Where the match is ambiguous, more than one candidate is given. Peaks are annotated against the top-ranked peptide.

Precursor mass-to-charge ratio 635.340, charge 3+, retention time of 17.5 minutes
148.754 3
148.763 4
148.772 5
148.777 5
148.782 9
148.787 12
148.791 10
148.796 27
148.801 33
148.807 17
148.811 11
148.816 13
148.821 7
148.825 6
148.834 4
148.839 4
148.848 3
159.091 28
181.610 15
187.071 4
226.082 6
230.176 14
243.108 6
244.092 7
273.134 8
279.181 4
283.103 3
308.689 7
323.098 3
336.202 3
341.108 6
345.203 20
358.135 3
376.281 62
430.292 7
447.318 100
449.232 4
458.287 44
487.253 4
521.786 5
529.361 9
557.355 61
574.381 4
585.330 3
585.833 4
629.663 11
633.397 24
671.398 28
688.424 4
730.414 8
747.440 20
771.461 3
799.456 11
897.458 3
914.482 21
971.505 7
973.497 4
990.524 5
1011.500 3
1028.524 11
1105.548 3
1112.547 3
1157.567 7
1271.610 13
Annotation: y1 +K(+229.16) 376.281 | y2 +A 447.318 | y3 +W 633.397 | y4 +N 747.440 | y7 +GGE 990.524 | y8 +D 1105.548 | b1 +(+229.16)-D 345.203 | b2 +L 458.287 | b3 +V 557.355 | b4 +N 671.398 | b5 +Q 799.456 | b6 +D 914.482 | b7 +G 971.505 | b8 +G 1028.524 | b9 +E 1157.567 | b10 +N 1271.610 | y3-NH3++ 308.689 | y4-NH3 730.414 | y7-NH3 973.497 | y7-NH3++ 487.253 | b6-NH3 897.458 | b8-NH3 1011.500 | a2 430.292 | a3 529.361 | a5 771.461 | precursor-NH3+++ 629.663 | int(GE) 187.071 | int(NQ) 243.108 | int(QD) 244.092 | int(NQD) 358.135 | W immonium 159.091
Proposed peptide: (+229.16)-DLVNQDGGENWAK(+229.16)
Reliability: confident, 99%
Mods: a TMT 6/10/11-plex tag on the N-terminus and a TMT 6/10/11-plex tag on K13 | Chemical formula: C77[13C]8H132N20[15N]2O27 | Monoisotopic mass: 1902.9841 Da | From protein: Fumarate reductase flavoprotein subunit (frdA, P00363) | Protein's organism: Escherichia coli | Order taken from the database: none

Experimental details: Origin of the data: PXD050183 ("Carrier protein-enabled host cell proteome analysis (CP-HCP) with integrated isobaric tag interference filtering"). The sample material stems from Escherichia coli. Recorded for this sample: strain: DH5-alpha; material: cell lysate digest; medium: LB broth. Digestion: trypsin. Acquired on Orbitrap Fusion with HCD.